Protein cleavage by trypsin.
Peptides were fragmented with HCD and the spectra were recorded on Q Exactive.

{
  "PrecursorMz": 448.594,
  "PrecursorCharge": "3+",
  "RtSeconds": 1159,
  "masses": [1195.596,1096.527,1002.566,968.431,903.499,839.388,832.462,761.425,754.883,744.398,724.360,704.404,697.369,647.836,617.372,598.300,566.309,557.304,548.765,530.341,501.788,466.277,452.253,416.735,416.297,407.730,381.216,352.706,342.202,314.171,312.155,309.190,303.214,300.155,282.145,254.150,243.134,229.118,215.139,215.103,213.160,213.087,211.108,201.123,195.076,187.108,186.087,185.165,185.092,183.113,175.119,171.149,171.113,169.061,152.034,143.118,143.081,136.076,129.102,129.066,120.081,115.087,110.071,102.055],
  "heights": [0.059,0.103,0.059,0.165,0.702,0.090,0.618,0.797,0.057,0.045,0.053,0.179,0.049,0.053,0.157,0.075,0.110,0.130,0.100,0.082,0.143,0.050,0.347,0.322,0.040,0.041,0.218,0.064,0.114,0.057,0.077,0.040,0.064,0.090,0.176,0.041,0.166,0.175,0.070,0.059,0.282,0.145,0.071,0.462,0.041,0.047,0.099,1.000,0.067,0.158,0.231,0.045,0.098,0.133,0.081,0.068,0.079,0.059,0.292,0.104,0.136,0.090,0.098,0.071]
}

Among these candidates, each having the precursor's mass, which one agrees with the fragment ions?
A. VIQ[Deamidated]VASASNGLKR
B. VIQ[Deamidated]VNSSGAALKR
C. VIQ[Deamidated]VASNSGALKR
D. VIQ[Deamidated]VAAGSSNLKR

D
In terms of matched b and y ions, the counts are 12 for A, 10 for B, 12 for C and 19 for D.

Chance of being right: 0.99
Identified fragments:
internal AA-CO: 115.087
internal AG: 129.066
internal AA: 143.081
internal VA-CO: 143.118
internal VA: 171.113
y1: 175.119
a2: 185.165
internal Q[Deamidated]V-CO: 201.123
b2: 213.160
internal IQ[Deamidated]-CO: 215.139
internal Q[Deamidated]V: 229.118
internal IQ[Deamidated]: 243.134
internal Q[Deamidated]VA: 300.155
y2: 303.214
y5^2: 309.190
b3: 342.202
y6^2: 352.706
y7^2: 381.216
y8-H2O^2: 407.730
y3: 416.297
y8^2: 416.735
y9^2: 452.253
y10^2: 501.788
y4: 530.341
y11-H2O^2: 557.304
y11^2: 566.309
y5: 617.372
y6: 704.404
y7-NH3: 744.398
y7: 761.425
y8: 832.462
y9: 903.499
y10: 1002.566